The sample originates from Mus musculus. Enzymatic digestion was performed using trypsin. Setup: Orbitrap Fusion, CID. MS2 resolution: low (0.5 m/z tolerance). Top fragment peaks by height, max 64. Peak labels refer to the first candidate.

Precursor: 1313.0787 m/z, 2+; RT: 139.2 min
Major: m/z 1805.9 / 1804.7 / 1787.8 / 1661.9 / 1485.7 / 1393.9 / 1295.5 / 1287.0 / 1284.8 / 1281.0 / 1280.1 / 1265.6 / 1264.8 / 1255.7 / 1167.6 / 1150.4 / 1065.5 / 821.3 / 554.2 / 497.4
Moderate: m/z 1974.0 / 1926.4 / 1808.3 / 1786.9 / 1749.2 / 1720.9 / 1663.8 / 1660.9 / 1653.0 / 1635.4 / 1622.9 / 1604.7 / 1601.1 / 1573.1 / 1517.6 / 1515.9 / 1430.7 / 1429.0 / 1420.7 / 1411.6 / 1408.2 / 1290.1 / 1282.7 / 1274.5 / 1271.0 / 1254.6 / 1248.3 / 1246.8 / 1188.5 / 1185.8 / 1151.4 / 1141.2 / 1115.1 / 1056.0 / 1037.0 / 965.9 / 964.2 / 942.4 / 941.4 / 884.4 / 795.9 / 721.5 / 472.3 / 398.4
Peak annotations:
- 472.3: y(4)
- 884.4: y(8)
- 941.4: y(9) +G
- 1167.6: y(11) +PE
- 1660.9: y(16)
- 1804.7: y(18) +GS
- 1150.4: y(24)^2+
- 1185.8: y(25)^2+ +A
- 398.4: b(5)
- 497.4: b(6) +V
- 554.2: b(7) +G
- 821.3: b(10) +PGL
- 1787.8: y(18)-17
- 1974.0: y(21)-98
- 1141.2: y(24)-18^2+
- 1430.7: a(17)
- 1805.9: y(18) iso1
Peptide candidates:
- [+42.0106]-AAAAAVGPGLGSGPGDS[+79.9663]PEGPEADAPER (medium, 80%)
- [+42.0106]-AAAAAVGPGLGS[+79.9663]GPGDSPEGPEADAPER (very low, 10%)
Organism: Mus musculus | Observed mass: 2624.143 Da